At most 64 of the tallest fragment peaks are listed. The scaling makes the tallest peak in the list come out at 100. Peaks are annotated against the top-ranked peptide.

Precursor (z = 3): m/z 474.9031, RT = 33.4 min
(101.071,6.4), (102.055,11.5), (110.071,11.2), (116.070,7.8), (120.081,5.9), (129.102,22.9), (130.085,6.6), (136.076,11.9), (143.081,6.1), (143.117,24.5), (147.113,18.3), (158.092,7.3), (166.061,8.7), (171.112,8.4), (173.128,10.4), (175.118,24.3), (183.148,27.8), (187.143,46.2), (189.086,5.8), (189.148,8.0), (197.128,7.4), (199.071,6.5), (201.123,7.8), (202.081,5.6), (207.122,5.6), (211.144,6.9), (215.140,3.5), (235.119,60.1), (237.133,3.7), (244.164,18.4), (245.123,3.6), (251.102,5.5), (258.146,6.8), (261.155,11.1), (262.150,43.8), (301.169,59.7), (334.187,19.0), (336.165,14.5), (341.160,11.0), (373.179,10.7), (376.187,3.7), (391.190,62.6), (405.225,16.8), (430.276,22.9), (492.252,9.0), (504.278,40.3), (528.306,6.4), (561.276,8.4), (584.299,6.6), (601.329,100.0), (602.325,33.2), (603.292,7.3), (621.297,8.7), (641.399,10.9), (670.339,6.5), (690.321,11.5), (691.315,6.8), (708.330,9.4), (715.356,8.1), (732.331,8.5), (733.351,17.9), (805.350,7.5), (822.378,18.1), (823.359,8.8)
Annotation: 175.118 y1; 262.150 y2; 391.190 y3; 504.278 y4; 601.329 y5; 301.169 y5^2+; 235.119 b2; 334.187 b3; 405.225 b4; 492.252 b5; 621.297 b6; 708.330 b7; 822.378 b8; 158.092 y1-NH3; 245.123 y2-NH3; 373.179 y3-H2O; 584.299 y5-NH3; 603.292 b6-H2O; 690.321 b7-H2O; 805.350 b8-NH3; 207.122 a2; 143.117 int VA-CO; 171.112 int VA; 183.148 int PI-CO; 202.081 int SN; 211.144 int PI; 237.133 int HV; 258.146 int VAS; 102.055 Imm-E; 110.071 Imm-H
Proposed peptides:
1. PHVASESNPIESR (confident, 99%)
Modified residues: none
Mass error: -1.7 ppm
Explained intensity: 62%
Backbone bonds with an ion: 11 of 12
Protein's organism: Saccharomyces cerevisiae
Neutral mass: 1421.687 Da
Order not shown by the fragments: P1-H2

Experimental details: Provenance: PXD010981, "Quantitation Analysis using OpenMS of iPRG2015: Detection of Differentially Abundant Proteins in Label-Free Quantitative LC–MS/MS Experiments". Derived from Saccharomyces cerevisiae. The sample: strain: S288c (ATCC 204508); material: tryptic digest of whole cells with spiked-in protein digests; spike-in mixture: sample 1. Digest: trypsin. Fragmentation: HCD; instrument: Q Exactive.